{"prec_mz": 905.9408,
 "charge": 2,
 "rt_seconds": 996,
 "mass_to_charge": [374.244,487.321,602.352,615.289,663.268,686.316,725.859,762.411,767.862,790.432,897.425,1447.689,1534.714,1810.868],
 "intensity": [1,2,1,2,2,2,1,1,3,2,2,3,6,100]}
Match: YLSHNAGYDSTDILNK (99%)
Calculated mass: 1809.8533 Da
Error: +7.6 ppm
Explained intensity: 95%
Precursor neutral mass: 1809.867 Da
Peak labels: 374.244 = y3; 487.321 = y4; 602.352 = y5; 790.432 = y7; 1447.689 = y13; 1534.714 = y14; 767.862 = y14^2+; 615.289 = b5; 897.425 = precursor-NH3^2+; 1810.868 = precursor

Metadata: Protease for the digest: trypsin. Instrument used: timsTOF Pro.